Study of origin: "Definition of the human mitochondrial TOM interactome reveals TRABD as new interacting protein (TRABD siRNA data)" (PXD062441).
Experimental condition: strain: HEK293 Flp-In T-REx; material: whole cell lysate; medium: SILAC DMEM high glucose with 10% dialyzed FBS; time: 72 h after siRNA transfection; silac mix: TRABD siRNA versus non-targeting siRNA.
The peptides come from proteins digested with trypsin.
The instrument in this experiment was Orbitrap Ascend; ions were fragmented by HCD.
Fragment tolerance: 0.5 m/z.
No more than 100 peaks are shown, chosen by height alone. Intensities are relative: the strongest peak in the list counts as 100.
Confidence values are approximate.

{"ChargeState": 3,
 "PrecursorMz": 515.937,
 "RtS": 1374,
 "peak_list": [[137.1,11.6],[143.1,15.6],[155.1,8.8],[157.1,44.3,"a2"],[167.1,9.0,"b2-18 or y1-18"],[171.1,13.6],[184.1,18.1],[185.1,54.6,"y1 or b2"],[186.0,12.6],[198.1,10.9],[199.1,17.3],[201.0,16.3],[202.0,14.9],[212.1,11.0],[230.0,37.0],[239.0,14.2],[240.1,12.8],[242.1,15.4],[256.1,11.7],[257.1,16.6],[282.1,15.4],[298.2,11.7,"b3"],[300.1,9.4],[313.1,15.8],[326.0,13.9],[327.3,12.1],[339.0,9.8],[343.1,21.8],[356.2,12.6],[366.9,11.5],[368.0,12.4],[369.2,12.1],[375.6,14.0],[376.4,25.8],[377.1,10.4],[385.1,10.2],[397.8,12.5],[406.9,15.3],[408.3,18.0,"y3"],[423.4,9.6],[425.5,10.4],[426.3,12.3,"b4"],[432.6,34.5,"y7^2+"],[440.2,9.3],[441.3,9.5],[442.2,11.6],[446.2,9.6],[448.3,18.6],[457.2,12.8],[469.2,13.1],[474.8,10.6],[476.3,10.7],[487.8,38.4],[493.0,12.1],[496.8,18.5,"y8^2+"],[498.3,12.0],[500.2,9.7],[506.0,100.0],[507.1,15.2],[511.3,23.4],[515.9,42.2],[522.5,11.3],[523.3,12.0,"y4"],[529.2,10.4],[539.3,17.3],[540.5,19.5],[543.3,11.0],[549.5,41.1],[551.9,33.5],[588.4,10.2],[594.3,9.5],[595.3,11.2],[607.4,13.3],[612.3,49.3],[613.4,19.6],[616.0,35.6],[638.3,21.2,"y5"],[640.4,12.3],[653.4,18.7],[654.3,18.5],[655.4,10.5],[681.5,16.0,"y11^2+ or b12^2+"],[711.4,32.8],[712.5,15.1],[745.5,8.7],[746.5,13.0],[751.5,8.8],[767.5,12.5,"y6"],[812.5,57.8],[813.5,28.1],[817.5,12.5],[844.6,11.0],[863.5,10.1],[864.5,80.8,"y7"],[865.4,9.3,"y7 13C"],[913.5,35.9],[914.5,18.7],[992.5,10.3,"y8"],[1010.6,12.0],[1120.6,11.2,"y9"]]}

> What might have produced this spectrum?
ALLQQQPEDDSK[Label:13C(6)15N(2)]R[Label:13C(6)15N(4)] (99%)

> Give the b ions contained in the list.
b3 and b4.